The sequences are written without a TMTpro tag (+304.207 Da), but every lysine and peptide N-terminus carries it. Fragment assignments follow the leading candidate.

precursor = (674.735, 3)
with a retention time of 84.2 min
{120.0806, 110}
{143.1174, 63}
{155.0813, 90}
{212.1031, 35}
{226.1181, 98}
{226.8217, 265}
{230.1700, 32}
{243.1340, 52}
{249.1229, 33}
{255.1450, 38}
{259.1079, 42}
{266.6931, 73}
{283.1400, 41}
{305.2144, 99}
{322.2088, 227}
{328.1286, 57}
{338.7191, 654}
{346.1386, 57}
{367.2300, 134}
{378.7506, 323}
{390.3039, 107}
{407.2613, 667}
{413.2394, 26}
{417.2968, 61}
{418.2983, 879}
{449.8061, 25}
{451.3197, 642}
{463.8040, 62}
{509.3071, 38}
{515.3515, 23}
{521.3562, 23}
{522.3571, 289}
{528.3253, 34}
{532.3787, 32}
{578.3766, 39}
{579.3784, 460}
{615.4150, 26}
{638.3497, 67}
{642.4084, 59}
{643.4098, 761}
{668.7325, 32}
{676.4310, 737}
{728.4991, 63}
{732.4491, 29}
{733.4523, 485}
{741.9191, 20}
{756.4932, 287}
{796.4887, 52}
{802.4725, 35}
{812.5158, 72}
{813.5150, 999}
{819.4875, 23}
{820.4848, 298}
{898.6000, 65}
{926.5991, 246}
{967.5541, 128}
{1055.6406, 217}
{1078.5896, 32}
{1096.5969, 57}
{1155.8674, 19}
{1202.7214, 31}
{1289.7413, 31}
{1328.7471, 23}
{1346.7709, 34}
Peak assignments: 120.0806 (F immonium), 155.0813 (internal-GP), 212.1031 (internal-GPG), 226.1181 (internal-PQ), 243.1340 (internal-IE), 283.1400 (internal-GPGA), 305.2144 (cleaved tag), 338.7191 (y4²⁺), 367.2300 (y5²⁺), 390.3039 (a1), 413.2394 (internal-LGIE), 418.2983 (b1), 451.3197 (y1), 509.3071 (internal-PQLGI), 515.3515 (b2), 522.3571 (y2), 579.3784 (y3), 615.4150 (a3), 638.3497 (internal-PQLGIE), 643.4098 (b3), 668.7325 (parent-H2O³⁺), 676.4310 (y4), 728.4991 (a4), 733.4523 (y5), 756.4932 (b4), 796.4887 (b5-NH3), 802.4725 (y6-H2O), 813.5150 (b5), 820.4848 (y6), 898.6000 (a6), 926.5991 (b6), 967.5541 (y7), 1055.6406 (b7), 1078.5896 (y8-H2O), 1096.5969 (y8), 1289.7413 (b9), 1328.7471 (b10-H2O), 1346.7709 (b10)
Proposed peptides:
1. LPQLGIEFSGPGAK (confident)
Formula: C81[13C]14H154N18[15N]4O25
Theoretical neutral mass: 2021.1807 Da
Intensity explained: 78%
Cleavages seen: 13 of 13
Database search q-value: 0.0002
Precursor neutral mass: 2021.183 Da

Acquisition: The protein sample was treated with trypsin for digestion. Instrument for these spectra: Orbitrap Fusion Lumos.